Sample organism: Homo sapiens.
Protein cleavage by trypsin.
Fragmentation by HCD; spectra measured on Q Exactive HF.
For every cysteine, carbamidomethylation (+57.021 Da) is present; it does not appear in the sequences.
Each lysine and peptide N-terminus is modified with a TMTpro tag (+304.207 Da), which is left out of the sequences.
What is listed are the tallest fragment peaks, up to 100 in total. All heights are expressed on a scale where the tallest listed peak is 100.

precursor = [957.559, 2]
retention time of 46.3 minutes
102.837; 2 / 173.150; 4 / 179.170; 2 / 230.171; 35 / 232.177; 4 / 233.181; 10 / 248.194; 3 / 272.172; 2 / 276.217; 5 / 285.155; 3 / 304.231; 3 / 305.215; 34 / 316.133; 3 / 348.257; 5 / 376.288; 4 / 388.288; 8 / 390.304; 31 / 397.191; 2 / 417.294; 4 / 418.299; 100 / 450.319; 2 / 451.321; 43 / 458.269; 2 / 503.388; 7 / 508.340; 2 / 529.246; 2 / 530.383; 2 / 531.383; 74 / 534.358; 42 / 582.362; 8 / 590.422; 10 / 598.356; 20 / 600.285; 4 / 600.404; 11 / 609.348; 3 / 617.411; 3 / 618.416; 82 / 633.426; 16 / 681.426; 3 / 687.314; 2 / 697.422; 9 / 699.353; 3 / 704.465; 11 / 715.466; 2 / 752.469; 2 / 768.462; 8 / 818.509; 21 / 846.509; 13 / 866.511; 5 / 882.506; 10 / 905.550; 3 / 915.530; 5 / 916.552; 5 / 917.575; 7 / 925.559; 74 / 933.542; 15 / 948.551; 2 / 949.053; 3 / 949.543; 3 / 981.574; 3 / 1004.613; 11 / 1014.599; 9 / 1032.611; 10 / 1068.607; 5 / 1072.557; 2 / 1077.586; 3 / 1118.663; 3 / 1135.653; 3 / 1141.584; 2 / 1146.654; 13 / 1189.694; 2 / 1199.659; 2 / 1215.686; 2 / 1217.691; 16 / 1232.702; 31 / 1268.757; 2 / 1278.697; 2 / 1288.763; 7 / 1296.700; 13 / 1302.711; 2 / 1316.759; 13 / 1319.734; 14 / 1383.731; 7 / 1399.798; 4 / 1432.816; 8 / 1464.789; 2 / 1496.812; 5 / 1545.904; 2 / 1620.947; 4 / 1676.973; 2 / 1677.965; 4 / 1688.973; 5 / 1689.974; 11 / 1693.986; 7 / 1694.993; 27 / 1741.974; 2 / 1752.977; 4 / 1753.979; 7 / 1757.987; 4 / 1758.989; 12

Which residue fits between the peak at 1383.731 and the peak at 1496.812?
That is a gap of 113.081, so it matches leucine or isoleucine (L/I) (residue mass 113.084).

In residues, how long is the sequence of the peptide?
Length: 12 residues.

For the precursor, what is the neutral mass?
M = (m/z − 1.00728) × 2 = 1913.103 Da.

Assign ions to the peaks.
418.30: b1+
618.42: b3+
531.38: b2+
925.56: precursor-CH4SO++
451.32: y1+
534.36: y2-CH4SO+
305.22: cleaved tag
390.30: a1+
1232.70: y9-CH4SO+
818.51: a5+
598.36: y2+
1217.69: b9+
633.43: y3-CH4SO+
933.54: b6+
1319.73: y10-CH4SO+
1316.76: b10+
1296.70: y9+
846.51: b5+
1146.65: b8+
1004.61: a7+
704.47: y4-CH4SO+
600.40: b3-H2O+
1032.61: b7+
882.51: y5+
590.42: a3+
1014.60: b7-H2O+
697.42: y3+
1432.82: y11-CH4SO+
768.46: y4+
917.58: y6-CH4SO+
503.39: a2+
1383.73: y10+
1288.76: a10+
1068.61: y7+
1496.81: y11+
915.53: b6-H2O+
600.29: internal PMSVNA
1399.80: b11-CH4SO+
949.05: precursor-NH3++
316.13: internal SPM
1135.65: y8-CH4SO+
905.55: a6+
981.57: y6+
1118.66: a8+
285.16: internal VNA
529.25: internal PMSVN
1189.69: a9+
1278.70: y9-H2O+
948.55: precursor-H2O++
715.47: b4+

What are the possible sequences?
LLSPMSVNAVM[Oxidation]K
Assignment confidence: 99%

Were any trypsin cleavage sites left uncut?
Missed sites: 0.

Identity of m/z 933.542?
m/z 933.542 is due to b6+, that is, the first 6 residues (LLSPMS), charge 1+.

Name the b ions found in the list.
b1, b2, b3, b4, b5, b6, b7, b8, b9 and b10.

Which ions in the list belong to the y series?
y1, y2, y3, y4, y5, y6, y7, y9, y10 and y11.